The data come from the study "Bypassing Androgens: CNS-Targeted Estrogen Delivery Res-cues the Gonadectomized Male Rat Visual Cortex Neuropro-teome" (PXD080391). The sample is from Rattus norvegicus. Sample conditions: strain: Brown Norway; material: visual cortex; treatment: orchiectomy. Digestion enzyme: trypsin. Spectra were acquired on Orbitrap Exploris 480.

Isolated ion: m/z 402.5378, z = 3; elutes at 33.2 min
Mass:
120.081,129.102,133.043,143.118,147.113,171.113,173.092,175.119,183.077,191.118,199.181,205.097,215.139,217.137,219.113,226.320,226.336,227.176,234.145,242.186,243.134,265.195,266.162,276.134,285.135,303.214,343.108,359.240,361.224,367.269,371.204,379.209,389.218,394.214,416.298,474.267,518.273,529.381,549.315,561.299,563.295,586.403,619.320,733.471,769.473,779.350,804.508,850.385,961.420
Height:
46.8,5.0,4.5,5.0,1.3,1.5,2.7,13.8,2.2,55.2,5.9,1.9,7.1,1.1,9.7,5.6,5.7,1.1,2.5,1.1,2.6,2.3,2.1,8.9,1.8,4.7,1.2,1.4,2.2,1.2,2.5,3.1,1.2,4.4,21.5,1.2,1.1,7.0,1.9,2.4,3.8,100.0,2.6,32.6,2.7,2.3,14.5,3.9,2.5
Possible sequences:
  LLEAC[Carbamidomethyl]TFHKS (confidence 99%)
Formula: C53H84N14O16S
Precursor mass error: +0.4 ppm
Share of listed intensity explained: 18%
Backbone bonds with an ion: 7 of 9
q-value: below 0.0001
Source protein: Serotransferrin (Tf, P12346)
Residues: 689-698
Protein's organism: Rattus norvegicus
Neutral mass: 1204.592 Da
Stretches of unproven order: K9-S10
Fragment matches: Imm-F 120.08 | Imm-C(cam) 133.04 | a2 199.18 | b2 227.18 | y2 234.15 | y3 371.20 | y4 518.27 | y5 619.32 | y6 779.35 | y7 850.39 | y8-18 961.42
Probable co-eluting peptide: AFGILKR, 2+, precursor 402.76. Ions: y1 175.12 | b2 219.11 | b3 276.13 | y2 303.21 | b4 389.22 | y3 416.30 | y4 529.38 | y5 586.40 | y6 733.47